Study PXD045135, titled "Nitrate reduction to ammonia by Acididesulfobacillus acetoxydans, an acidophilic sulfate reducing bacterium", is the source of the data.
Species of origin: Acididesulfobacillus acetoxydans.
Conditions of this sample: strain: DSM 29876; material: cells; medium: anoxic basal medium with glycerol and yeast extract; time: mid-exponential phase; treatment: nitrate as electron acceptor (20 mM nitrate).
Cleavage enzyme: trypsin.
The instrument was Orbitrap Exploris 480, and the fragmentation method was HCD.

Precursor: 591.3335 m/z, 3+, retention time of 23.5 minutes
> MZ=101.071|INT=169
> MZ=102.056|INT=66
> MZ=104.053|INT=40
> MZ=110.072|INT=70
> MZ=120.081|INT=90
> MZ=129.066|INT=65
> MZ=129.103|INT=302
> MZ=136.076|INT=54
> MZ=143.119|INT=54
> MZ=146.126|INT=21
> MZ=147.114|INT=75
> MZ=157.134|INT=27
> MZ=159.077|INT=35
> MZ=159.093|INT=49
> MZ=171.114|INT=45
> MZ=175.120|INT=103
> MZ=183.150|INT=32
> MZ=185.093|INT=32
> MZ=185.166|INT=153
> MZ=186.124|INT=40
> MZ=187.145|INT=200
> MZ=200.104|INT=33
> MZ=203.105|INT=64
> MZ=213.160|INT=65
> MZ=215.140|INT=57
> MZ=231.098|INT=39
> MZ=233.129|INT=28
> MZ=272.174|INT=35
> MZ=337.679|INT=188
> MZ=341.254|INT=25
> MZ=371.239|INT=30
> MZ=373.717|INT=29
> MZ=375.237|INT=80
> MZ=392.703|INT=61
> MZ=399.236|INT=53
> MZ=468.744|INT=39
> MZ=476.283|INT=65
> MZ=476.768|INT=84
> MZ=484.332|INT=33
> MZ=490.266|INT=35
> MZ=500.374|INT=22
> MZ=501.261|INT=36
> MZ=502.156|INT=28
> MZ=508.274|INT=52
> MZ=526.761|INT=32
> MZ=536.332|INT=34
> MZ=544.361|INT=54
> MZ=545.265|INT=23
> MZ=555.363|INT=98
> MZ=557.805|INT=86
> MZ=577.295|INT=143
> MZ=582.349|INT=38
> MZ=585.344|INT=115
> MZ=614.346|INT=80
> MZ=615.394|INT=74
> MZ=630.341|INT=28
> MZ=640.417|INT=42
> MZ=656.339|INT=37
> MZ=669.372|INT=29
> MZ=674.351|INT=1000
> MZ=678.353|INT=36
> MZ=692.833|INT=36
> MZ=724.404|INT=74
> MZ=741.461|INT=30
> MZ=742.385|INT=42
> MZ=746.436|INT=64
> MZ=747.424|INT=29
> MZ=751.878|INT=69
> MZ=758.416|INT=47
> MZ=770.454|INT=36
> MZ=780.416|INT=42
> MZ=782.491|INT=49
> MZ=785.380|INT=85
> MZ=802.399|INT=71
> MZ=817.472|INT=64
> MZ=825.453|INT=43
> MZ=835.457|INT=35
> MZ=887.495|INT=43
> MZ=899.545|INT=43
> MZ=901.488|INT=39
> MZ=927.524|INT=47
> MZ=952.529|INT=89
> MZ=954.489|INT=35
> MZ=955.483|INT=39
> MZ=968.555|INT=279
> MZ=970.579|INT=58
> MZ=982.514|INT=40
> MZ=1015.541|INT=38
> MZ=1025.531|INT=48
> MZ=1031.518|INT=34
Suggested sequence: VLKWLTTGAQPSDTVR
Match probability: 99%
Also possible: none found
Mods: none | Formula: C79H130N22O24 | Theoretical neutral mass: 1770.9628 Da | Mass error: +8.9 ppm | Explained intensity: 39% | Bond coverage: 11 of 15 | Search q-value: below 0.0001 | From protein: Small ribosomal subunit protein bS16 (rpsP, A0A8S0Y430) | Protein positions: 56-71 | Taxon: Acididesulfobacillus acetoxydans | Precursor neutral mass: 1770.979 Da | Residues the ladder does not order: V1-L2, W4-L5, T7-G8, T14-V15
Peak annotations:
101.071 → immonium Q
159.093 → immonium W
175.120 → y1
185.166 → a2
213.160 → b2
337.679 → y6^2
341.254 → b3
371.239 → b6^2
375.237 → y3
392.703 → y7-H2O^2
490.266 → y4
577.295 → y5
640.417 → b5
656.339 → y6-H2O
674.351 → y6
741.461 → b6
780.416 → y14^2
785.380 → y7-NH3
802.399 → y7
899.545 → b8
970.579 → b9
1031.518 → y10